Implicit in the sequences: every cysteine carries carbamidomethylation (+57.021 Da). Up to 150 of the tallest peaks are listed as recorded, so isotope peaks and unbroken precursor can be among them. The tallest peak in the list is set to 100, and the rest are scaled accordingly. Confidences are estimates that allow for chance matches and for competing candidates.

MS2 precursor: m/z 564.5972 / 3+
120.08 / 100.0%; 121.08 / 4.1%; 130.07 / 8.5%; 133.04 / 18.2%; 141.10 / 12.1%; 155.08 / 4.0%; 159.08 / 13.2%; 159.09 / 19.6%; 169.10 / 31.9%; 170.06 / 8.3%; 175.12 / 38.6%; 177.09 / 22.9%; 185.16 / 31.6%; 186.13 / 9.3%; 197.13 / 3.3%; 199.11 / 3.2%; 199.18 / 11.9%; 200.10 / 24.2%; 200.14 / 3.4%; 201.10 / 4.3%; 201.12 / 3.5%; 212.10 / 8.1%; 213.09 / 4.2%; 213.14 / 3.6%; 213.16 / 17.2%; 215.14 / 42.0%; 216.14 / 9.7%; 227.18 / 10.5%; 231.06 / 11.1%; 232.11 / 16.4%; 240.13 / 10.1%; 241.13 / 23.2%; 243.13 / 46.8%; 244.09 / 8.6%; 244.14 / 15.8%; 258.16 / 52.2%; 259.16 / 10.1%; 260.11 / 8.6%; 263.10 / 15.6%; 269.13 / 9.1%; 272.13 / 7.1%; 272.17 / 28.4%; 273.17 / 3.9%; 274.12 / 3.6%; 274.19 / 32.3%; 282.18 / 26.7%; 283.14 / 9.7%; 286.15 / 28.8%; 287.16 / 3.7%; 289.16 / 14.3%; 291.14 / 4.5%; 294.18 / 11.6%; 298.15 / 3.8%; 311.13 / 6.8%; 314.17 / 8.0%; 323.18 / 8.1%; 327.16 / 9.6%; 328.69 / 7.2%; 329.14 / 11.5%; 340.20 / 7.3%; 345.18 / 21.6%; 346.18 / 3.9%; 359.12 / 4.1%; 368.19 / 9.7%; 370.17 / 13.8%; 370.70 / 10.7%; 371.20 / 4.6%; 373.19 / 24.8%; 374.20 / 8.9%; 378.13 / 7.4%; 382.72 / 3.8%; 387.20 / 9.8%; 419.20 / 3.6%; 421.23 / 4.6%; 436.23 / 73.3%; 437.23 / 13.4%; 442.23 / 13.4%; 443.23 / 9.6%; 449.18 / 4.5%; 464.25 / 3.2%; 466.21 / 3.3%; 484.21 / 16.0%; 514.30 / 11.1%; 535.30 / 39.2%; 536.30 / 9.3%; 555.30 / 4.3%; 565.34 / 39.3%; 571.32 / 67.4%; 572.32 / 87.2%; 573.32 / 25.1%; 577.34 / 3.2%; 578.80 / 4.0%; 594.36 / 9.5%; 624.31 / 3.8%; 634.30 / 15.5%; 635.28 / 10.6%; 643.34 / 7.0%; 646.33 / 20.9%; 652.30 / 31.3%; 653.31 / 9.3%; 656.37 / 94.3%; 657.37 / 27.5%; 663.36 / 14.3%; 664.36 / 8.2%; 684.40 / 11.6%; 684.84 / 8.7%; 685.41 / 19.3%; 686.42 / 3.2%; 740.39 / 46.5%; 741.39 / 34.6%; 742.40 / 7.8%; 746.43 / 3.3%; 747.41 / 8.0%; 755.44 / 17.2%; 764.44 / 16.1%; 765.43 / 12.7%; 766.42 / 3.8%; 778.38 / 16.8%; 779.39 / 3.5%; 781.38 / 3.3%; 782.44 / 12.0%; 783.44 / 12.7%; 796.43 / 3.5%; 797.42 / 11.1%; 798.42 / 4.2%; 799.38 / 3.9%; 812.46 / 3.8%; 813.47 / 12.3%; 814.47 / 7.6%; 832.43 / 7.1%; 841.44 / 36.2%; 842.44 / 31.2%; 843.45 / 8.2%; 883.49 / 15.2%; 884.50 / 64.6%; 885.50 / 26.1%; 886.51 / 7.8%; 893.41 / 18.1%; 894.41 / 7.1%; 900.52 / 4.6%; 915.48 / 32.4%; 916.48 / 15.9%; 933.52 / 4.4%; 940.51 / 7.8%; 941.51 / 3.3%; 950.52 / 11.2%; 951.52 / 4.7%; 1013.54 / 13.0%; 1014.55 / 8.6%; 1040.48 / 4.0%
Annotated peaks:
175.12  y1
289.16  y2
436.23  y3
535.30  y4
663.36  y5
778.38  y6
893.41  y7
1040.48  y8
370.17  b4
484.21  b6
652.30  b8
272.13  y2-NH3
419.20  y3-NH3
646.33  y5-NH3
466.21  b6-H2O
634.30  b8-H2O
624.31  a8
212.10  internal-GGP
283.14  internal-PGQ
359.12  internal-DDQ
378.13  internal-FDD
120.08  F immonium
121.08  F immonium isotope
437.23  y3 isotope
536.30  y4 isotope
653.31  b8 isotope
664.36  y5 isotope
894.41  y7 isotope
ID: SPGQGGPAFDDQVFNR
Conf.: 0.99
Molecular formula: C73H106N22O25
Monoisotopic mass: 1690.7699 Da
From protein: ATP-dependent Clp protease proteolytic subunit (clpP, Q0RPH3)
Stretches of unproven order: S1-Q4, P7-A8
Looks chimeric with: IEAQIPGLER [z=2] - b2 243.13, b3 314.17, b4 442.23, y5 571.32, y6 684.40, y7 812.46, y8 883.49

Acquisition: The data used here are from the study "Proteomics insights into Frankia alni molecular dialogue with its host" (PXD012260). Sampled organism(s): Frankia alni ACN14a. Experimental condition: strain: ACN14a. The digesting enzyme was trypsin. Mass spectrometer used: Q Exactive.